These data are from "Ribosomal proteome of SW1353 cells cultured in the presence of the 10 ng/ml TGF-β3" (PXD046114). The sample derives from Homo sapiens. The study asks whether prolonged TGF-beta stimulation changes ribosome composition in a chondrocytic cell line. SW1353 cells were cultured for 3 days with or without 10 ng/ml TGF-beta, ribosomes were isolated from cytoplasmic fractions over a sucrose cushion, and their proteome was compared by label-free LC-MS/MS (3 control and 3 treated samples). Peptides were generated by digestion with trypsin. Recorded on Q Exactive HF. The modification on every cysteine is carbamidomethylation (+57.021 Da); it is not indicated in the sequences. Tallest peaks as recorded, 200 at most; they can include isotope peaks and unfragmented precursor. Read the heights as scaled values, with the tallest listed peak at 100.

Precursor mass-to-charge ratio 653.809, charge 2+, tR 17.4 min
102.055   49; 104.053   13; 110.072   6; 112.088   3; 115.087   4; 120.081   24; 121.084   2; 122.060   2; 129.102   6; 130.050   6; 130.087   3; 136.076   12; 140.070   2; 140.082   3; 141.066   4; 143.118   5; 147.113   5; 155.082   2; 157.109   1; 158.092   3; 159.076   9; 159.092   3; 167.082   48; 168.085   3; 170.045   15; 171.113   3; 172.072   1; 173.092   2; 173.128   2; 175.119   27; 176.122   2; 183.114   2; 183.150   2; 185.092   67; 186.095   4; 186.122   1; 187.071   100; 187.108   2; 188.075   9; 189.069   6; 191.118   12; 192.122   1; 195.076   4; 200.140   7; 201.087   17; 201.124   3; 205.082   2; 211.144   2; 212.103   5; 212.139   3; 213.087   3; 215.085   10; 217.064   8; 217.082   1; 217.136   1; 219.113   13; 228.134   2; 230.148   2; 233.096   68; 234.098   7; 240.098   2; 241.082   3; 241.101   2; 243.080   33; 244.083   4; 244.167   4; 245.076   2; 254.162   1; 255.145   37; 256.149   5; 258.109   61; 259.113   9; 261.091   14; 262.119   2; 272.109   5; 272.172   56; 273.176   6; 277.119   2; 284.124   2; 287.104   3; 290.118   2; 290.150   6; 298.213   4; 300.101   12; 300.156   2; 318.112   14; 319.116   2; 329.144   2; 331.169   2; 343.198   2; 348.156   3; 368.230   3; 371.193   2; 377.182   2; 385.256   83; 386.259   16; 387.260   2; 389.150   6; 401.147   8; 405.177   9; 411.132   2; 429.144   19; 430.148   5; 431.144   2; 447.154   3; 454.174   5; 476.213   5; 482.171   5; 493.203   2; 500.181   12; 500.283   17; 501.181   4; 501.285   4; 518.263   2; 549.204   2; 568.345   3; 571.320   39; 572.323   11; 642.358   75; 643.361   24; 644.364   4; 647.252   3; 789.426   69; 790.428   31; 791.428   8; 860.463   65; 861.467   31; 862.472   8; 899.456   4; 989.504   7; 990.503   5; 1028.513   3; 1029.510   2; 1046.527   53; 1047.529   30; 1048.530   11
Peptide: EMGEAFAADIPR
P(correct): 0.99
Chemical formula: C56H87N15O19S
Monoisotopic mass: 1305.6023 Da
Matched intensity: 79%
Cleavages seen: 10 of 11
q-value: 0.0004
From protein: AP-2 complex subunit alpha-1 (AP2A1, O95782)
Organism: Homo sapiens
Ions assigned: 187.071 int GE | 385.256 y3 | 642.358 y6 | 789.426 y7 | 233.096 a2 | 860.463 y8 | 258.109 int GEA | 272.172 y2 | 1046.527 y10 | 102.055 a1 | 571.320 y5 | 255.145 y2-NH3 | 243.080 b2-H2O | 861.467 y8 isotope | 790.428 y7 isotope | 1047.529 y10 isotope | 175.119 y1 | 120.081 imm. F | 643.361 y6 isotope | 429.144 b4-H2O | 201.087 int EA | 500.283 y4 | 386.259 y3 isotope | 261.091 b2 | 318.112 b3 | 104.053 imm. M | 219.113 int AF | 300.101 b3-H2O | 191.118 int AF-CO | 500.181 b5-H2O | 572.323 y5 isotope | 1048.530 y10 2nd isotope | 405.177 int GEAF | 159.076 int GE-CO | 188.075 int GE isotope | 259.113 int GEA isotope | 862.472 y8 2nd isotope | 791.428 y7 2nd isotope | 989.504 y9 | 234.098 a2 isotope | 189.069 int MG | 273.176 y2 isotope | 290.150 int AFA | 389.150 int MGEA | 256.149 y2-NH3 isotope | 990.503 y9 isotope | 430.148 b4-H2O isotope | 644.364 y6 2nd isotope | 244.083 b2-H2O isotope | 501.181 b5-H2O isotope | 501.285 y4 isotope | 112.088 imm. R-NH3 | 158.092 y1-NH3 | 1028.513 y10-H2O | 447.154 b4 | 368.230 y3-NH3 | 647.252 b6-H2O | 348.156 int EAF | 121.084 imm. F isotope | 240.098 int GEA-H2O | 173.092 int EA-CO | 211.144 int IP | 183.150 int IP-CO | 319.116 b3 isotope | 176.122 y1 isotope | 387.260 y3 2nd isotope | 1029.510 y10-H2O isotope | 371.193 int AADI | 290.118 a3 | 300.156 int ADI | 157.109 y1-H2O | 254.162 y2-H2O | 192.122 int AF-CO isotope